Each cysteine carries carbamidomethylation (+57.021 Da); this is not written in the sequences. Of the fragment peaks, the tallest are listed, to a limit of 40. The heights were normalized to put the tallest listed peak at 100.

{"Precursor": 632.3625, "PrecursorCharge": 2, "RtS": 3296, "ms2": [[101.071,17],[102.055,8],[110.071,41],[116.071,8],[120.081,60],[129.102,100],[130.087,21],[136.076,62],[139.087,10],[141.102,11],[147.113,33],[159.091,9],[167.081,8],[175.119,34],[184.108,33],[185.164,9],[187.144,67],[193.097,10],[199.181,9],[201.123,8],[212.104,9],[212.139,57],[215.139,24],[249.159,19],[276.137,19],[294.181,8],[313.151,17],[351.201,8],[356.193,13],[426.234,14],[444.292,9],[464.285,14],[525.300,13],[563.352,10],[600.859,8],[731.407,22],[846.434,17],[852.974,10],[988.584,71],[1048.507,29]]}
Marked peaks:
mz,ion
129.102,y1-H2O
988.584,y9
120.081,Imm-F
212.139,b2-CH4SO
147.113,y1
130.087,y1-NH3
276.137,b2
313.151,internal-PNT
426.234,internal-PNTL
464.285,y4
525.300,internal-PNTLV
563.352,y5
351.201,y3
294.181,y2
Interpretation: M(ox)KPNTLVLGFK
Est. probability: 99%
Other possibilities: n/a
Mods: oxidation on M1 | Molecular formula: C58H98N14O15S | Mass error: +3.8 ppm | Matched intensity: 47% | Cleavages seen: 6 of 10 | Protein match: Solute carrier family 12 member 2 (SLC12A2, P55011) | Protein positions: 879-889 | Protein's organism: Homo sapiens

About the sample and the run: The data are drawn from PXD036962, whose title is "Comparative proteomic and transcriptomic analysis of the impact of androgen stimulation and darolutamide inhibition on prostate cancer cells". Sample organism: Homo sapiens. Conditions of this sample: strain: VCaP; material: prostate cancer cell line. The protease used was trypsin. Fragment spectra were generated by HCD and measured on Q Exactive Plus.